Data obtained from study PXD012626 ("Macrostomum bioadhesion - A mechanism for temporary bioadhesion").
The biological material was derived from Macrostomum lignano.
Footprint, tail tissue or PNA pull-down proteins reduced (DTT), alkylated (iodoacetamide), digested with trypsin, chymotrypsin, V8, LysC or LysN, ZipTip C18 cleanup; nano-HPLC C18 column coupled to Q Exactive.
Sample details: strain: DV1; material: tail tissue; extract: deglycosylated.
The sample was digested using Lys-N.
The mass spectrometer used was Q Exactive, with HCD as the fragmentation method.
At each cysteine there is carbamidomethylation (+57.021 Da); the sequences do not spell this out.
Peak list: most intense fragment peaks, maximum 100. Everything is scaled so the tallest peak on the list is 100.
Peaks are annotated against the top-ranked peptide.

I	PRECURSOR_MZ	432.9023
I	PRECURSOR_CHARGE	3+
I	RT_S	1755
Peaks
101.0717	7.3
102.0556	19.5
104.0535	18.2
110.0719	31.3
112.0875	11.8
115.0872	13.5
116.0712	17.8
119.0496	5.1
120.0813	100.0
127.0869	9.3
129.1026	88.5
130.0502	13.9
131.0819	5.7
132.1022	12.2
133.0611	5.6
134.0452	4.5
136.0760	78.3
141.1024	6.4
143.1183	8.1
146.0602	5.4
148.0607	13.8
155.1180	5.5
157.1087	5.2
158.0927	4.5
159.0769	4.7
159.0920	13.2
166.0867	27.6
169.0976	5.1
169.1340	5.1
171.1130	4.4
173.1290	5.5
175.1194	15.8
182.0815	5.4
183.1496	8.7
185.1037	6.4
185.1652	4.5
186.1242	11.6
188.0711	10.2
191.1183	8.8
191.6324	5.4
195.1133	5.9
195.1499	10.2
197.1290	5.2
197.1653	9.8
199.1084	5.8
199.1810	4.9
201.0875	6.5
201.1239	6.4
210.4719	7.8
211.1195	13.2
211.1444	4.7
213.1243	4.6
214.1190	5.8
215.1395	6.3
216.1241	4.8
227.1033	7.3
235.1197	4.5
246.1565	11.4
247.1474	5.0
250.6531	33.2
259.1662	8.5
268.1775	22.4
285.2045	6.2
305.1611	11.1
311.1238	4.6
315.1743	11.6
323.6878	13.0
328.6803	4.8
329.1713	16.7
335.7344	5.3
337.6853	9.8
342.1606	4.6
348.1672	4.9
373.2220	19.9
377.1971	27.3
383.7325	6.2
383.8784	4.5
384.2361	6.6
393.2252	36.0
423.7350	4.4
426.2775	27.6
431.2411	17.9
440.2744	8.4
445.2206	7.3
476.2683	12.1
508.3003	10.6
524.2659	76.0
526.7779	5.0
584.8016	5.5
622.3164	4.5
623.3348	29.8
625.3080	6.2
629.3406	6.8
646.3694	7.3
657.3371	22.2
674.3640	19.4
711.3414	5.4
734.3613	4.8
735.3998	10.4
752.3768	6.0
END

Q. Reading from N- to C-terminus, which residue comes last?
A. Phenylalanine, F.

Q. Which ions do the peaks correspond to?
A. {"166.0867": "y1+ +F", "393.2252": "y3+ +AR", "524.2659": "y4+ +M", "623.3348": "y5+ +V", "752.3768": "y6+ +E", "584.8016": "y9++ +RYP", "285.2045": "b2+ +KR", "674.3640": "b5+ +YPE", "337.6853": "b5++", "305.1611": "y2-NH3+", "734.3613": "y6-H2O+", "268.1775": "b2-NH3+", "431.2411": "b3-NH3+", "216.1241": "b3-NH3++", "657.3371": "b5-NH3+", "328.6803": "b5-H2O++", "329.1713": "b5-NH3++", "646.3694": "a5+", "102.0556": "immonium E", "104.0535": "immonium M", "112.0875": "immonium R-NH3", "120.0813": "immonium F", "136.0760": "immonium Y"}

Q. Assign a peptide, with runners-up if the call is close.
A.
1) KRYPEVMARF (confident, 99%)

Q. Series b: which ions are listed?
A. b2 and b5.